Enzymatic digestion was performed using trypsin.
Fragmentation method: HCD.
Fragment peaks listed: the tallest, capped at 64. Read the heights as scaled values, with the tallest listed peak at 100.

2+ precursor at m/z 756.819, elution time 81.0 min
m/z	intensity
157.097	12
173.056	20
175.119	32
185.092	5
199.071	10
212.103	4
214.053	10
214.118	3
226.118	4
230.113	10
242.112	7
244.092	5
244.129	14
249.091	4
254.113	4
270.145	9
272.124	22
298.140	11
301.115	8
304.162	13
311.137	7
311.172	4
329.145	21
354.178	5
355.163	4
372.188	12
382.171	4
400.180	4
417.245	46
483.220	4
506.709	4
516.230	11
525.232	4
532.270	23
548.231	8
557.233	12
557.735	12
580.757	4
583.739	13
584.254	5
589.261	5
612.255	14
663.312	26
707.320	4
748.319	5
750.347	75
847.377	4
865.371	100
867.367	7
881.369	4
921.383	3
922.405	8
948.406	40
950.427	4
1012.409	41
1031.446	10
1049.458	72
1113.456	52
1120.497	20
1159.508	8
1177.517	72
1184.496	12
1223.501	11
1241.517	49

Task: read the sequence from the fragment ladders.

The 2+ precursor ion, m/z 756.819, has neutral mass 1511.623 Da.

y fragments, read from the C-terminus, starting with one water and one proton (19.018):
y1 175.119: +156.101 = R
y2 304.162: +129.043 = E
y3 417.245: +113.083 = L/I
y4 532.270: +115.025 = D
y5 663.312: +131.042 = M
y6 750.347: +87.035 = S
y7 865.371: +115.024 = D
y8 1012.409: +147.038 = M(+15.99)
y9 1113.456: +101.047 = T
y10 1184.496: +71.040 = A
y11 1241.517: +57.021 = G
Intact peptide (MH+) less the final y ion: 271.11 = maybe D + R; order not shown

b ions: N-terminus first, starting mass one proton (1.007):
b2 173.056: +172.049 = maybe D + G; order not shown
b3 272.124: +99.068 = V
b4 329.145: +57.021 = G
b5 400.180: +71.035 = A

The steps fix <gap 172.049>VGATM[+15.9949]DSMDLER, where a mass stands for residues that they leave open. L = Leu or Ile.

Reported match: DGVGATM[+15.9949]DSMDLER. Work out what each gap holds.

172.049 Da is DG, whose residues add up to 172.048.
Total: 1511.623 Da calculated, 1511.623 Da from the precursor.

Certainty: firm, 99%
Interpreted peaks: [(157.10, "GV internal"), (173.06, "b2"), (175.12, "y1"), (212.10, "GAT-H2O internal"), (214.12, "GVG internal"), (230.11, "GAT internal"), (244.13, "a3"), (249.09, "TM[+15.9949] internal"), (254.11, "b3-H2O"), (272.12, "b3"), (304.16, "y2"), (311.14, "b4-H2O"), (329.15, "b4"), (372.19, "a5"), (382.17, "b5-H2O"), (400.18, "b5"), (417.25, "y3"), (483.22, "b6-H2O"), (506.71, "y8²⁺"), (525.23, "y9-CH4SO²⁺"), (532.27, "y4"), (548.23, "y9-H2O²⁺"), (557.23, "y9²⁺"), (557.74, "y9²⁺+i"), (583.74, "y10-H2O²⁺"), (612.26, "y11-H2O²⁺"), (663.31, "y5"), (750.35, "y6"), (865.37, "y7"), (948.41, "y8-CH4SO"), (1012.41, "y8"), (1049.46, "y9-CH4SO"), (1113.46, "y9"), (1120.50, "y10-CH4SO"), (1177.52, "y11-CH4SO"), (1184.50, "y10"), (1223.50, "y11-H2O"), (1241.52, "y11")]